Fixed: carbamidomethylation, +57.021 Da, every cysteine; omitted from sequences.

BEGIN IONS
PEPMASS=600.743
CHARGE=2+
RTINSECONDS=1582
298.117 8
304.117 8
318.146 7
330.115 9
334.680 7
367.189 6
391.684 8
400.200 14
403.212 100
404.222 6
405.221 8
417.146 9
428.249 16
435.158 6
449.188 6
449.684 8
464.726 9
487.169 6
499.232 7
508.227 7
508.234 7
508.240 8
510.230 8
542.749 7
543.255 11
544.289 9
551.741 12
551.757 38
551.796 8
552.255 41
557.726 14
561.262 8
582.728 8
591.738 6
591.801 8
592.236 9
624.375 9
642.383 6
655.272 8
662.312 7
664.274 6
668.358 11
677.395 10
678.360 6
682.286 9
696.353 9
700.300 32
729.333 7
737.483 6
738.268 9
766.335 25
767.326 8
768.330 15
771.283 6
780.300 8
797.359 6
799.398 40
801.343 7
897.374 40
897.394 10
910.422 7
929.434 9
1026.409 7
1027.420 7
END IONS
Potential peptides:
  SSEMS(+79.97)PVPMR (99%)
Mods: phosphorylation on S5; Share of listed intensity explained: 55%; Backbone bonds with an ion: 4 of 9; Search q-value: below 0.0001; From protein: Rap guanine nucleotide exchange factor 6 (RAPGEF6, Q8TEU7); Location: 1153-1162; Protein's organism: Homo sapiens; Order not shown by the fragments: S5-V7, P8-R10
Annotated peaks: 403.212 [y3], 552.255 [precursor-H3PO4++ isotope], 799.398 [y7-H3PO4], 897.374 [y7], 551.757 [precursor-H3PO4++], 700.300 [b7-H3PO4], 766.335 [y6], 400.200 [y7-H3PO4++], 668.358 [y6-H3PO4], 464.726 [y8-H3PO4++], 417.146 [b4-H2O], 592.236 [precursor-NH3++], 508.240 [y9-H3PO4++], 304.117 [b3], 1027.420 [y8 isotope], 334.680 [y6-H3PO4++], 1026.409 [y8], 449.188 [y7++], 591.738 [precursor-H2O++], 435.158 [b4], 797.359 [b8-H3PO4]

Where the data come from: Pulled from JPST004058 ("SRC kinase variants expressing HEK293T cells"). Taxonomy: Homo sapiens. Conditions of this sample: strain: HEK293T; material: cell lysate; extract: TiO2 phosphopeptide enrichment. Proteins were digested with trypsin.